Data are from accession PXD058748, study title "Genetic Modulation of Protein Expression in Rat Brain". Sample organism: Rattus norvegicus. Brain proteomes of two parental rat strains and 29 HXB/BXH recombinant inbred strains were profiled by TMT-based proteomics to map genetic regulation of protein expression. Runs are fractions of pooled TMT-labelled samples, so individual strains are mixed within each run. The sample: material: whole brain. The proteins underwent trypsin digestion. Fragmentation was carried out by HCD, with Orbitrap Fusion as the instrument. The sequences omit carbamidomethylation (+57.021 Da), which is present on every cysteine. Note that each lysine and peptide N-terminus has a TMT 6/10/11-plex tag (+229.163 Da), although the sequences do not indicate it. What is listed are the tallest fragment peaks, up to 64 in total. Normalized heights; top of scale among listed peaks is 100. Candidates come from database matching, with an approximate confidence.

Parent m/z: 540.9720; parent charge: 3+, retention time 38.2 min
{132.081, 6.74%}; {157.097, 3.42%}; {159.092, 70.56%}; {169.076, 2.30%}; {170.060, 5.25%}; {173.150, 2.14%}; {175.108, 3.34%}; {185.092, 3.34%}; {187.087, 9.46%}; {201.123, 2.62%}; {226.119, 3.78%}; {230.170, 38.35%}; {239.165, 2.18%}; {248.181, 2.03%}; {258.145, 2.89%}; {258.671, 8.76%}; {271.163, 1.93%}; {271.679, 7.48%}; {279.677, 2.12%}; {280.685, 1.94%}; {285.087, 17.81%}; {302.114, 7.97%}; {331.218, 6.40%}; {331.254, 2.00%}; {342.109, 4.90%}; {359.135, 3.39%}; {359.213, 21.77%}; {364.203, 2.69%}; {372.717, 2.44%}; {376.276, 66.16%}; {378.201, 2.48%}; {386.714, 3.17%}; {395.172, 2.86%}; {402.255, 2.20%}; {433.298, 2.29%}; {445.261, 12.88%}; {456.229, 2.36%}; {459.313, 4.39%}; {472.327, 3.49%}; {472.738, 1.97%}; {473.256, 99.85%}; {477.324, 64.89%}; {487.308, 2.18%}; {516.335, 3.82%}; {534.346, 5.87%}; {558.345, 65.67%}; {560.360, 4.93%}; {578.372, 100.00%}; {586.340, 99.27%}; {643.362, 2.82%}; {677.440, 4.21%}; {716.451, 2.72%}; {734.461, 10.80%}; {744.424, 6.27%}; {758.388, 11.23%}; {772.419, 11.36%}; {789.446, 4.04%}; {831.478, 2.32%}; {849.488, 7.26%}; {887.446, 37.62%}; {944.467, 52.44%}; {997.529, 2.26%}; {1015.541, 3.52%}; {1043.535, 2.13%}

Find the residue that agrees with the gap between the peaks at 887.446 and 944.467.
The residue mass of glycine (G) is 57.021, which matches the gap of 57.021.

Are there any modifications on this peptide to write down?
Negative.

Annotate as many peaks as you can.
376.28 is y1+, 477.32 is y2+, 239.17 is y2++, 578.37 is y3+, 677.44 is y4+, 734.46 is y5+, 849.49 is y6+, 359.21 is b1+, 473.26 is b2+, 586.34 is b3+, 772.42 is b4+, 887.45 is b5+, 944.47 is b6+, 1043.54 is b7+, 459.31 is y2-H2O+, 560.36 is y3-H2O+, 280.69 is y3-H2O++, 716.45 is y5-H2O+, 831.48 is y6-H2O+, 456.23 is b2-NH3+, 331.22 is a1+, 445.26 is a2+, 558.35 is a3+, 744.42 is a4+, 1015.54 is a7+, 157.10 is int. GV, 201.12 is int. VT, 258.15 is int. GVT, 302.11 is int. WD, 359.14 is int. WDG, 159.09 is imm(W), 230.17 is tag ion

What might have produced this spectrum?
ENIWDGVTTK, confident

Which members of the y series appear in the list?
y1, y2, y3, y4, y5 and y6.

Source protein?
Protein kinase C beta type (Prkcb, P68403), residues 490 to 499; number of other genes with the same peptide: 1.

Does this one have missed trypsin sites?
Missed cleavages: none.